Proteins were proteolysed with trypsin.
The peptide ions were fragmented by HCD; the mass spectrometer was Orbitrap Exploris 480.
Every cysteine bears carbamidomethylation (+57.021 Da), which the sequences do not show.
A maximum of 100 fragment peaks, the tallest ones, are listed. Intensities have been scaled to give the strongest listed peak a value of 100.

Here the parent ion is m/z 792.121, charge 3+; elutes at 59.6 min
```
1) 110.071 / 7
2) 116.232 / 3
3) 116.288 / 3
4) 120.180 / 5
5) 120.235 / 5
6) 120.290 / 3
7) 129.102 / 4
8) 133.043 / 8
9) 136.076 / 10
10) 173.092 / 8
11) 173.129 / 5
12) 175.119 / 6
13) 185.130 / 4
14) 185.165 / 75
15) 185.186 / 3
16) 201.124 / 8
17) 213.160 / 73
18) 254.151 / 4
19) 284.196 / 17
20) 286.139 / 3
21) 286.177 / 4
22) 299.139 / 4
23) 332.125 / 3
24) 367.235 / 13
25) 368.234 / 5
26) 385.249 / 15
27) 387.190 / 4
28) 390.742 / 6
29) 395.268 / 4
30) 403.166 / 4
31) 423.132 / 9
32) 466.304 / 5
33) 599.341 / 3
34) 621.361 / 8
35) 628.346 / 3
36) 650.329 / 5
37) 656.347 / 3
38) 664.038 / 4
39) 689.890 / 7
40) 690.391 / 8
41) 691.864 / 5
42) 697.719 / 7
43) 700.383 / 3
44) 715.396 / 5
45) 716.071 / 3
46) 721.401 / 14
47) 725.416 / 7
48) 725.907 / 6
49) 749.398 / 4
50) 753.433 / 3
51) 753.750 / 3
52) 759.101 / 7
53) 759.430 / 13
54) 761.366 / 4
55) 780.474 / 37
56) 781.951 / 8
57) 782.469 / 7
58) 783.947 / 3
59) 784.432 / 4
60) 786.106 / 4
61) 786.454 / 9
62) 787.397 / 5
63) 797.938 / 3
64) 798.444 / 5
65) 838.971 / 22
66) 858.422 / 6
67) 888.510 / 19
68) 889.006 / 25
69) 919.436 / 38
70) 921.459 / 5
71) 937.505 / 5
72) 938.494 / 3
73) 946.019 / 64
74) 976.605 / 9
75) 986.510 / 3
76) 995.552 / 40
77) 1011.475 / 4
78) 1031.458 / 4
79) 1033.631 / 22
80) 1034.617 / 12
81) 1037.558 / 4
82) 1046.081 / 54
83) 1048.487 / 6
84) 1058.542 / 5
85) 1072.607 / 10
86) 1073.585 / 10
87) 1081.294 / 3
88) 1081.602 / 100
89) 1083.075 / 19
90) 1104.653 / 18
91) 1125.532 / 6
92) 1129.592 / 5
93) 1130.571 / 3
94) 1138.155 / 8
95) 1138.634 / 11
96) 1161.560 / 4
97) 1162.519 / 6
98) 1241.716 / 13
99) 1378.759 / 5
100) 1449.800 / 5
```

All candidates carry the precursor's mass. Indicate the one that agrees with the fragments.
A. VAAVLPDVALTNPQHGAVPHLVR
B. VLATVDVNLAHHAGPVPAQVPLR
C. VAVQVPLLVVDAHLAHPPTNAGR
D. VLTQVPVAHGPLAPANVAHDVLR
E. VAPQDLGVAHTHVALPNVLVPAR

(B)

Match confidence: 0.99
What each peak is: 175.119 (y1) | 780.474 (y7) | 390.742 (y7++) | 976.605 (y9) | 1033.631 (y10) | 1104.653 (y11) | 1241.716 (y12) | 621.361 (y12++) | 1378.759 (y13) | 689.890 (y13++) | 1449.800 (y14) | 725.416 (y14++) | 781.951 (y15++) | 838.971 (y16++) | 888.510 (y17++) | 1046.081 (y20++) | 697.719 (y20+++) | 1081.602 (y21++) | 721.401 (y21+++) | 1138.155 (y22++) | 759.101 (y22+++) | 213.160 (b2) | 284.196 (b3) | 385.249 (b4) | 599.341 (b6) | 797.938 (b16++) | 946.019 (b19++) | 995.552 (b20++) | 368.234 (y3-NH3) | 1037.558 (y20-NH3++) | 1072.607 (y21-H2O++) | 367.235 (b4-H2O) | 466.304 (b5-H2O) | 937.505 (b19-NH3++) | 185.165 (a2) | 786.106 (prec-H2O+++) | 786.454 (prec-NH3+++) | 173.092 (AT internal) | 173.129 (TV-CO internal) | 185.130 (LA internal) | 201.124 (TV internal) | 254.151 (GPV internal) | 286.177 (LAT internal) | 387.190 (ATVD internal) | 110.071 (immonium H) | 690.391 (y13++ isotope) | 759.430 (y22+++ isotope) | 798.444 (b16++ isotope) | 889.006 (y17++ isotope)